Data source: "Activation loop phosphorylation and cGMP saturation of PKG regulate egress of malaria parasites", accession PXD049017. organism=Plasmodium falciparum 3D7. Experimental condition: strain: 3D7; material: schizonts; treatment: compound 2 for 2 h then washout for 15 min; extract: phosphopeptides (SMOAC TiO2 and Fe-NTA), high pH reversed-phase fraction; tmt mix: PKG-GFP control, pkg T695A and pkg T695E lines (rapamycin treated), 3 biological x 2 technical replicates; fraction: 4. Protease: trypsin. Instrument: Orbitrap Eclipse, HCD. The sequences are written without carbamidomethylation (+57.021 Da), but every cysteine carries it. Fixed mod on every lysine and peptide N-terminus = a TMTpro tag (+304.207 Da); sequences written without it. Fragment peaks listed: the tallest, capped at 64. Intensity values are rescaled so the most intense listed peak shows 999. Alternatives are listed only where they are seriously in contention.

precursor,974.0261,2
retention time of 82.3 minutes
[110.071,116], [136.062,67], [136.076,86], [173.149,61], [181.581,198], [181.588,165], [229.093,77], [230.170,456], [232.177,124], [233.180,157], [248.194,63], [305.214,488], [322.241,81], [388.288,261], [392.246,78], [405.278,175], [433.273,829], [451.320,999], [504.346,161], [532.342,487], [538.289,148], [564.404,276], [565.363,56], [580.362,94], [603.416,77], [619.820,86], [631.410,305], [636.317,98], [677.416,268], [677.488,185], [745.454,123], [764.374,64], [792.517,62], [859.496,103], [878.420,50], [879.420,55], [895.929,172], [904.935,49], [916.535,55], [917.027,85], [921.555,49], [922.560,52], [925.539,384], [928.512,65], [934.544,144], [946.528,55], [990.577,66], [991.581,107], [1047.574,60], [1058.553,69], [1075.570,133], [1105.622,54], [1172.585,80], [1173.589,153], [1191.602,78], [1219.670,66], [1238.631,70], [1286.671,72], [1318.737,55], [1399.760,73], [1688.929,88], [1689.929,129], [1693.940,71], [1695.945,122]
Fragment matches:
229.093  int. NN
305.214  whole tag
405.278  a1
433.273  b1
451.320  y1
504.346  a2
532.342  b2
564.404  y2
603.416  a3
631.410  b3
677.488  y3
745.454  b4
792.517  y4
859.496  b5
921.555  y5
922.560  y5 iso1
928.512  b6-H3PO4
990.577  y6-H3PO4
1172.585  b8-H3PO4
Candidate: QVVNNS[+79.9663]EDILK, 0.99
Modified residues: phosphorylation on S6
Error: +0.3 ppm
Matched intensity: 47%
Bonds covered: 10 of 10
From protein: Uncharacterized protein (PF3D7_1124300, Q8IIC0)
Species: Plasmodium falciparum
Stretches of unproven order: none